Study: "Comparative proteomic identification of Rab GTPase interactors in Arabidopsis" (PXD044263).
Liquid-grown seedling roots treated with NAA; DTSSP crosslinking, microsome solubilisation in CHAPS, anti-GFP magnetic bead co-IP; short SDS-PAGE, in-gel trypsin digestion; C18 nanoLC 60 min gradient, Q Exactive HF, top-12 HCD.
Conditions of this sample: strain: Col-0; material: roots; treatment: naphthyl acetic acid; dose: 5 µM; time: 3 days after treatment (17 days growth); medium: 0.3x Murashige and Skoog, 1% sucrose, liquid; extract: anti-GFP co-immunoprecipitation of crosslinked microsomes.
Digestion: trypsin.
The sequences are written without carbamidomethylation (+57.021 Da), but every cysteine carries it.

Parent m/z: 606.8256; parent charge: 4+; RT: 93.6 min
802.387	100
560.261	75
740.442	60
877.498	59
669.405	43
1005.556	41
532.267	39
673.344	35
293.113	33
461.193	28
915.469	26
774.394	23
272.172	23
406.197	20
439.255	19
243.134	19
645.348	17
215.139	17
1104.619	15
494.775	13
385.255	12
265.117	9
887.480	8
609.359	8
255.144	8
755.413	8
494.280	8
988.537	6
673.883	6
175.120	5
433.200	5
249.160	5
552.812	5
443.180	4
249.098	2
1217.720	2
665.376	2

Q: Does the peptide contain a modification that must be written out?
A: None to report.

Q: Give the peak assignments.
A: 175.12: y1, 215.14: int(IE-CO), 243.13: int(IE), 255.14: y2-NH3, 265.12: int(YE-CO), 272.17: y2, 293.11: int(YE), 385.26: y3, 406.20: int(ELY), 433.20: a4, 439.26: y8++, 443.18: b4-H2O, 461.19: b4, 494.78: y9-NH3++, 532.27: a5, 552.81: y10++, 560.26: b5, 609.36: y11++, 645.35: a6, 665.38: y12-NH3++, 669.41: y6, 673.34: b6, 673.88: y12++, 740.44: y7, 755.41: y13++, 774.39: b13++, 802.39: b7, 877.50: y8, 887.48: a8, 915.47: b8, 988.54: y9-NH3, 1005.56: y9, 1104.62: y10, 1217.72: y11

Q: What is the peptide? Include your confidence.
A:
1. RGCSVIELYELVQHAGNILPR [99%]

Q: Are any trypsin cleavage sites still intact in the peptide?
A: Count: 1. Location: after R1.

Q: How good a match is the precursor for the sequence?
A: That is an error of -0.4 ppm, since the calculated m/z is 606.8259.

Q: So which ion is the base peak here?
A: mz=802.387; ion=b7; description=the first 7 residues (RGCSVIE), charge 1+

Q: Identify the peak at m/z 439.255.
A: At m/z 439.255 the ion is y8++, which denotes the last 8 residues (HAGNILPR), charge 2+.